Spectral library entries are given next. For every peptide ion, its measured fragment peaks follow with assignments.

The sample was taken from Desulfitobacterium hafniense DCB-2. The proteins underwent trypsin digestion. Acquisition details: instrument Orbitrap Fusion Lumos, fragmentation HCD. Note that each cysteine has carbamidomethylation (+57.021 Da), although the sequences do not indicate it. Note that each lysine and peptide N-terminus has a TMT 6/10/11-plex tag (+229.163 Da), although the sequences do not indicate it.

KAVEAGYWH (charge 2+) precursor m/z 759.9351
- 110.072;424 = immonium H
- 132.082;43
- 136.077;120 = immonium Y
- 155.127;14
- 156.078;1000 = y1
- 159.088;24
- 159.093;364 = immonium W
- 170.062;44
- 173.151;19
- 178.248;30
- 178.255;140
- 211.085;15
- 224.121;22
- 230.172;151 = intact tag
- 230.179;22
- 324.149;67 = y2-H2O
- 325.133;229
- 329.740;33
- 342.159;152 = y2
- 365.277;43
- 379.277;24
- 429.799;42
- 443.797;137 = b4^2
- 465.321;29
- 479.315;106 = b5^2
- 493.829;20
- 505.221;15 = y3
- 507.323;33
- 507.826;398 = b6^2
- 559.439;53 = a1
- 575.361;315
- 587.434;190 = b1
- 589.358;130 = b7^2
- 610.019;14
- 630.477;41 = a2
- 633.282;21 = y5
- 658.472;161 = b2
- 660.403;16
- 668.403;53
- 729.546;63 = a3
- 757.541;159 = b3
- 856.519;33
- 858.591;74 = a4
- 886.585;251 = b4
- 914.423;16 = y8-H2O
- 929.627;53 = a5
- 957.623;209 = b5
- 986.651;32 = a6
- 991.593;21
- 994.593;18
- 1014.645;469 = b6
- 1019.583;32
- 1022.591;24
- 1149.713;552 = a7
- 1176.728;19
- 1177.708;323 = b7
- 1206.667;25
- 1208.670;18
- 1234.724;18
- 1335.794;134 = a8
- 1360.735;28
- 1362.730;29
- 1363.780;41 = b8
- 1364.746;17
Estimated probability: 99%

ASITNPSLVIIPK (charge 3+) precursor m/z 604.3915
- 157.099;38 = internal PS-CO
- 167.083;134 = internal PS-H2O
- 178.252;62
- 185.094;24 = internal PS
- 185.166;33 = internal LV-CO
- 198.089;19 = internal TN-H2O
- 199.182;29
- 213.162;50 = internal LV
- 216.100;17 = internal TN
- 230.172;115 = intact tag
- 236.105;14
- 237.170;51 = y2^2
- 264.100;17
- 280.168;30 = internal PSL-H2O
- 281.127;39
- 292.687;52
- 298.179;21 = internal PSL
- 301.210;21 = b1
- 326.247;12 = internal LVI
- 349.709;51
- 358.715;17
- 376.279;176 = y1
- 388.243;49 = b2
- 407.241;24
- 419.242;13
- 424.233;22
- 427.754;11
- 428.248;18
- 433.239;128
- 436.760;25
- 441.752;141
- 442.746;12
- 450.758;29
- 472.331;26
- 473.333;1000 = y2
- 475.783;13
- 483.316;12 = b3-H2O
- 489.781;18
- 498.295;45
- 501.328;105 = b3
- 558.349;10
- 568.406;17 = y3-H2O
- 574.382;13 = a4
- 584.366;74 = b4-H2O
- 586.418;135 = y3
- 602.376;140 = b4
- 619.403;12
- 688.425;28 = a5
- 698.410;34 = b5-H2O
- 699.400;12 = b5-NH3
- 699.503;70 = y4
- 716.420;490 = b5
- 798.571;39 = y5
- 813.472;10 = b6
- 872.511;17 = a7
- 882.495;264 = b7-H2O
- 900.506;109 = b7
- 985.596;24 = a8
- 995.581;16 = b8-H2O
- 996.576;17 = b8-H2O iso1
- 1013.590;82 = b8
- 1112.659;50 = b9
- 1226.742;11
Estimated probability: 99%

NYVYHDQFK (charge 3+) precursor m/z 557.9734
- 110.072;994 = immonium H
- 120.082;36 = immonium F
- 133.062;23
- 136.077;374 = immonium Y
- 166.063;23
- 175.121;31
- 176.161;21
- 178.252;84
- 181.110;41
- 188.161;33
- 230.172;364 = intact tag
- 231.115;24
- 235.085;25
- 244.095;34 = internal DQ
- 253.095;195 = internal HD
- 273.137;38 = internal YH-CO
- 284.106;25
- 301.117;21
- 301.132;69 = internal YH
- 316.221;45 = a1
- 317.203;24
- 344.216;291 = b1
- 363.145;29
- 376.279;452 = y1
- 381.155;32 = internal HDQ
- 416.160;58 = internal YHD
- 439.744;41
- 447.317;25
- 452.252;109 = y5^2
- 453.741;50 = b5^2
- 475.263;45
- 479.286;216 = a2
- 490.323;24
- 507.281;903 = b2
- 511.255;176 = b6^2
- 519.769;53
- 523.349;433 = y2
- 525.586;33
- 531.588;48
- 552.633;48
- 561.789;22
- 575.285;42 = b7^2
- 575.785;47 = b7^2 iso1
- 578.355;175 = a3
- 589.392;27
- 605.366;22
- 606.350;1000 = b3
- 633.398;33 = y3-H2O
- 634.382;234 = y3-NH3
- 651.409;366 = y3
- 702.477;31
- 725.425;24
- 741.420;165 = a4
- 748.424;27 = y4-H2O
- 749.409;28 = y4-NH3
- 757.893;31
- 758.393;60
- 766.436;530 = y4
- 769.415;793 = b4
- 903.496;115 = y5
- 906.475;22 = b5
- 1021.503;44 = b6
- 1066.561;47 = y6
- 1067.563;48 = y6 iso1
Estimated probability: 99%

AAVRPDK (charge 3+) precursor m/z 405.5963
- 110.072;42
- 112.088;137 = immonium R-NH3
- 115.088;135
- 143.119;79 = internal AV-CO
- 156.078;41
- 171.115;48 = internal AV
- 186.155;58
- 188.162;55
- 213.089;49 = internal PD
- 217.131;43
- 230.173;922 = intact tag
- 231.100;58
- 239.153;96
- 273.215;115 = a1
- 294.685;99 = y3^2
- 300.217;43
- 301.211;295 = b1
- 314.214;185 = b4^2
- 344.254;148 = a2
- 364.223;92 = y4-NH3^2
- 370.176;70
- 371.747;78
- 372.249;1000 = b2
- 376.280;683 = y1
- 384.263;75
- 385.914;74
- 420.255;296 = b6^2
- 429.261;565
- 430.235;47
- 433.245;50
- 434.243;41
- 443.323;129 = a3
- 457.790;94 = y6^2
- 469.294;53
- 470.335;71
- 471.319;385 = b3
- 472.350;44
- 473.300;60 = y2-H2O
- 488.345;225
- 491.309;380 = y2
- 493.309;178
- 520.315;89
- 521.820;93
- 528.829;292
- 529.328;429
- 530.833;434
- 582.399;73
- 585.399;62
- 588.362;832 = y3
- 610.394;240 = b4-NH3
- 681.375;84
- 682.375;87
- 684.385;92
- 685.383;96
- 699.386;74
- 700.386;83
- 702.396;87
- 727.438;113 = y4-NH3
- 881.494;59
- 887.514;65
- 898.520;245
- 900.517;161
- 904.540;256
- 906.534;208
Estimated probability: 99%